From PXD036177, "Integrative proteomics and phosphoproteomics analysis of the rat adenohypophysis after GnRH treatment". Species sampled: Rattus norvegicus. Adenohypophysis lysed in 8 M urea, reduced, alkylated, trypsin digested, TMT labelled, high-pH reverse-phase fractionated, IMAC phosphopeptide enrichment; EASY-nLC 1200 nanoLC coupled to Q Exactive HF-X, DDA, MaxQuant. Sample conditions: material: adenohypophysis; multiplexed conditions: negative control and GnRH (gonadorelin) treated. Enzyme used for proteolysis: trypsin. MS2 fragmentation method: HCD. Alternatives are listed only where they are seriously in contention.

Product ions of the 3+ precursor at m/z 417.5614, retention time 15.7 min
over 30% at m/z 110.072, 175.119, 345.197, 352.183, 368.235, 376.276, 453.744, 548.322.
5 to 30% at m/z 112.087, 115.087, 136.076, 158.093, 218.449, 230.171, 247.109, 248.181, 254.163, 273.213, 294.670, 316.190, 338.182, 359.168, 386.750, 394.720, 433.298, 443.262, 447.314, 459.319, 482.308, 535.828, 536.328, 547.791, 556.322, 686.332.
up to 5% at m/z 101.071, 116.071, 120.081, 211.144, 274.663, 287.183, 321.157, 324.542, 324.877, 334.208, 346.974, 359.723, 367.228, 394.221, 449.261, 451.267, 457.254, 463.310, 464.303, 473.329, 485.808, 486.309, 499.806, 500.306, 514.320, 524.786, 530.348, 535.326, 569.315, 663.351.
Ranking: {"[TMT6plex]-DSRDPLYR": "99%"}
Mods: a TMT 6/10/11-plex tag on the N-terminus
Precursor error: +0.5 ppm
Share of listed intensity explained: 42%
Protein: Nuclear receptor coactivator 5 (Ncoa5, A0A8I6AHM9)
Protein's organism: Rattus norvegicus
Annotated peaks: 175.119 is y1, 338.182 is y2, 451.267 is y3, 548.322 is y4, 274.663 is y4^2, 663.351 is y5, 453.744 is y7^2, 345.197 is b1, 294.670 is b3^2, 352.183 is b4^2, 457.254 is b6^2, 158.093 is y1-NH3, 321.157 is y2-NH3, 686.332 is b4-NH3, 359.168 is int SRD, 112.087 is R-NH3 immonium, 136.076 is Y immonium, 230.171 is cleaved tag